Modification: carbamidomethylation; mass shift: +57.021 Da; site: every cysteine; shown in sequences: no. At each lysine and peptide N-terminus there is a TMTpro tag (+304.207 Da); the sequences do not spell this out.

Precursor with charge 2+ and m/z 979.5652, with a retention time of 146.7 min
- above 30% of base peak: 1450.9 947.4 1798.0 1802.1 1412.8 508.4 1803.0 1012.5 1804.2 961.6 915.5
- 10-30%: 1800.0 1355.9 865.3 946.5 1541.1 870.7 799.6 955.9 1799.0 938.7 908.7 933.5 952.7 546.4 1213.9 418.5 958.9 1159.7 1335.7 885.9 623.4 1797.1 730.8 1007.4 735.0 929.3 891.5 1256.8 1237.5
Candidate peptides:
1) IQGPVFFLEDGK [99%]
Mass error: -0.6 ppm
Matched intensity: 39%
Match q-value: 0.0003
From protein: WD repeat-containing protein 17 (WDR17, Q8IZU2)
Taxon: Homo sapiens
Precursor neutral mass: 1957.116 Da
Fragment assignments:
418.5  b1
508.4  y2
546.4  b2
623.4  y3
799.6  b5
865.3  y5
946.5  b6
1012.5  y6
1159.7  y7
1335.7  b9
1355.9  y9
1412.8  y10
1450.9  b10
1541.1  y11

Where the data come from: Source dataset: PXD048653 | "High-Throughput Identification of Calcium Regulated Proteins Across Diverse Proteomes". Source organism: Homo sapiens. HEK293T lysate mixed with EGTA, CaCl2, MgCl2 or both, heated 42-62 °C, soluble fraction collected; reduced, alkylated, SP3 cleanup, LysC/trypsin digestion, TMTpro labelling, fractionation; Orbitrap Eclipse LC-MS/MS. Sample details: strain: HEK293T; material: cell lysate, soluble fraction after heating; treatment: thermal gradient 42-62 °C (PISA); fraction: 2. Protein digestion was performed with trypsin. These are CID spectra acquired on Orbitrap Eclipse. Fragment masses are of low resolution, good to about 0.5 m/z.